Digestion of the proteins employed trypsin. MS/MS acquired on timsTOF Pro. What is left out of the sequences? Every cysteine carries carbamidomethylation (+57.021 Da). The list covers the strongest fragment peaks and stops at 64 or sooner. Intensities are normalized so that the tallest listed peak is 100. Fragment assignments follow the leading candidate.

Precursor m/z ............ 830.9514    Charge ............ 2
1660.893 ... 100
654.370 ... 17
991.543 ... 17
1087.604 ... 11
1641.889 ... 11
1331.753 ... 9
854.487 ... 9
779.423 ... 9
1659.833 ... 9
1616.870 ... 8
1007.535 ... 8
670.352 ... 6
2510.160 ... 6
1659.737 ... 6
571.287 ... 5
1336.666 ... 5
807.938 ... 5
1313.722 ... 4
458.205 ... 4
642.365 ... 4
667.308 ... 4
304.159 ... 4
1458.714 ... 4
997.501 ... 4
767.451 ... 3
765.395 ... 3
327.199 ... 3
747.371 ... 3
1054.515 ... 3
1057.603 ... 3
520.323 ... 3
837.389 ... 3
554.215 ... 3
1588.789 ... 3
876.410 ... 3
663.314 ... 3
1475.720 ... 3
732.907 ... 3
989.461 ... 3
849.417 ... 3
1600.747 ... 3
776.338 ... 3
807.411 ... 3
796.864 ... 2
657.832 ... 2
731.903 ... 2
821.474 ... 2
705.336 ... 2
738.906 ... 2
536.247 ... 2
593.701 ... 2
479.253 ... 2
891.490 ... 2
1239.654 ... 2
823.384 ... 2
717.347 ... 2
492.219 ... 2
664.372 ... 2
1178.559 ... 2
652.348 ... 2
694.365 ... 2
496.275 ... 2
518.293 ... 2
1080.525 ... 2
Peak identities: 654.37 y_5; 767.45 y_6 +L; 854.49 y_7 +S; 991.54 y_8 +H; 496.28 y_8^2+; 1331.75 y_11 +QIV; 731.90 y_12^2+ +M; 458.21 b_4; 571.29 b_5 +I; 670.35 b_6 +V; 807.41 b_7 +H; 1007.54 b_9 +SL; 694.37 b_12^2+ +PPW; 652.35 b_6-H2O; 642.37 a_6; 779.42 a_7; 1660.89 precursor
Candidates:
  TPMQIVHSLPPWVR (prob. 99%)
PTMs: none
Chemical formula: C77H121N21O18S
Calculated monoisotopic mass: 1659.8919 Da
Backbone bonds with an ion: 9 of 13
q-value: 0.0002
Protein match: Inter-alpha-trypsin inhibitor heavy chain 2 (LOC110500126, A0A8C7QZ36)
Location: 656-669
Residues the ladder does not order: T1-P2, P10-W12, V13-R14